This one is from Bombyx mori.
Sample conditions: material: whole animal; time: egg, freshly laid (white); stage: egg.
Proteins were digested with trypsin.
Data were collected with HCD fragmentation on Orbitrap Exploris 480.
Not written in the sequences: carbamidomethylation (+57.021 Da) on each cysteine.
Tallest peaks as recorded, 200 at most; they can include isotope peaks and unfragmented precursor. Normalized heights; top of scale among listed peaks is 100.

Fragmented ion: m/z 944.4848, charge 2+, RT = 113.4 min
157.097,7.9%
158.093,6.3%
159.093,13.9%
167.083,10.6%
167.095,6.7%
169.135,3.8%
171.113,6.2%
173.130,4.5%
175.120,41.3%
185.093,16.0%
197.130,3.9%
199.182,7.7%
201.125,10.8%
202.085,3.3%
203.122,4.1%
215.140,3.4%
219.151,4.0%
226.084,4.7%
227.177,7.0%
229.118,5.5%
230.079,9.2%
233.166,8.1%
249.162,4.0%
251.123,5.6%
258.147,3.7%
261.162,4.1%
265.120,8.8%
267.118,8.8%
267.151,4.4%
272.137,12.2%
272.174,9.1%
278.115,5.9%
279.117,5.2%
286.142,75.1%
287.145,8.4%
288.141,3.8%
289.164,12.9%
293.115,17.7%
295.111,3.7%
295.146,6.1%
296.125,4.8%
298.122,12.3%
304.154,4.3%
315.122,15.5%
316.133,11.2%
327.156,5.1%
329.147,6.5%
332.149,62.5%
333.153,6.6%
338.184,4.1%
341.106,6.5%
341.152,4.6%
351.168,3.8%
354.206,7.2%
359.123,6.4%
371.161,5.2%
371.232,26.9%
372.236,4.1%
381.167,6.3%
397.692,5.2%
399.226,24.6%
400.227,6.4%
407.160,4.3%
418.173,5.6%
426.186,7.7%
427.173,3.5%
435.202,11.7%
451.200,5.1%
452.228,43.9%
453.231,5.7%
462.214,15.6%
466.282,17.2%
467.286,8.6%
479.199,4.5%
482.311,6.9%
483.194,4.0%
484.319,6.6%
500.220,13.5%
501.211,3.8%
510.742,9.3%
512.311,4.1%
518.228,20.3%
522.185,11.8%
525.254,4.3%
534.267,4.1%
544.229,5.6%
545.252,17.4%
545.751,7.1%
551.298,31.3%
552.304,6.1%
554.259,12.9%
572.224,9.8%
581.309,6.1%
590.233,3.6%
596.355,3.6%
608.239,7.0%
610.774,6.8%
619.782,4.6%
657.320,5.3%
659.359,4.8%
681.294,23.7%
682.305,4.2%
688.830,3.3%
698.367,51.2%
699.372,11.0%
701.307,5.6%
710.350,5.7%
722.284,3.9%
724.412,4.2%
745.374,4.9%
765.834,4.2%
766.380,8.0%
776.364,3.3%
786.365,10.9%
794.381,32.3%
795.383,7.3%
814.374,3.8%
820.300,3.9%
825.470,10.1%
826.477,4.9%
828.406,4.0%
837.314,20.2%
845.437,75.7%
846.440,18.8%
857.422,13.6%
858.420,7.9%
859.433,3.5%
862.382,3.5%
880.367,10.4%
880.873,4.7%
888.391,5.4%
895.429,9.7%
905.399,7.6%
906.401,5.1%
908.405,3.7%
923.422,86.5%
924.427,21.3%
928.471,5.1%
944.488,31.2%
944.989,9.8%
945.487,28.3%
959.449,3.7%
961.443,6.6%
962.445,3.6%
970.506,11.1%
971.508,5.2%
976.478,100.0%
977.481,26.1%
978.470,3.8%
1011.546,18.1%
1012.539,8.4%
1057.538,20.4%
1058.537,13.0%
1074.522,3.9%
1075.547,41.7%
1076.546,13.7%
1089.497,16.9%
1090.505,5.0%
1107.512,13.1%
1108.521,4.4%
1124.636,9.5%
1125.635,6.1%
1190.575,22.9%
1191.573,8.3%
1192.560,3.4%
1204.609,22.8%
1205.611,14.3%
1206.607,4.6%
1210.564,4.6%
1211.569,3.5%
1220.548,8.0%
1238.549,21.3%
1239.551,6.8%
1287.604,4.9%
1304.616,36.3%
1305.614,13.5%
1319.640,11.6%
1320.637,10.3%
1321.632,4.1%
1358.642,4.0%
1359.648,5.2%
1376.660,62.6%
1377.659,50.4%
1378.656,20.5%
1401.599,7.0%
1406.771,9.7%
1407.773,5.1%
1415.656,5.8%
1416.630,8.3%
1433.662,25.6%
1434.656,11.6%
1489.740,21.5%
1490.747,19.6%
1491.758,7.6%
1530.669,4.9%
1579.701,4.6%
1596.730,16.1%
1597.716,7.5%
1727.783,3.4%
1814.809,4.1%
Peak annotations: 175.120 = y1 | 338.184 = y2 | 466.282 = y3 | 581.309 = y4 | 710.350 = y5 | 857.422 = y6 | 970.506 = y7 | 1057.538 = y8 | 1204.609 = y9 | 1319.640 = y10 | 1376.660 = y11 | 688.830 = y11++ | 1489.740 = y12 | 745.374 = y12++ | 171.113 = b2 | 286.142 = b3 | 399.226 = b4 | 512.311 = b5 | 158.093 = y1-NH3 | 1358.642 = y11-H2O | 258.147 = a3 | 371.232 = a4 | 484.319 = a5 | 944.488 = parent++ | 407.160 = internal GDFS | 287.145 = b3 M+1 | 372.236 = a4 M+1 | 400.227 = b4 M+1 | 467.286 = y3 M+1 | 858.420 = y6 M+1 | 944.989 = parent++ M+1 | 971.508 = y7 M+1 | 1058.537 = y8 M+1 | 1205.611 = y9 M+1 | 1206.607 = y9 M+2 | 1320.637 = y10 M+1 | 1321.632 = y10 M+2 | 1359.648 = y11-H2O M+1 | 1377.659 = y11 M+1 | 1378.656 = y11 M+2 | 1490.747 = y12 M+1 | 1491.758 = y12 M+2
Proposed peptide: IGDLLGDFSLFEDKYR, probability 99%
Backbone bonds with an ion: 14 of 15
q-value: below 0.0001
Order not shown by the fragments: I1-G2
Apparently also in the isolation window: FLDSFDHVLSDCDGVIWTQNPLPR/3 at m/z 944.46, with 261.162 = b2 | 272.174 = y2 | 482.311 = y4 | 596.355 = y5 | 724.412 = y6 | 862.382 = b7 | 961.443 = b8 | 1011.546 = y8 | 1124.636 = y9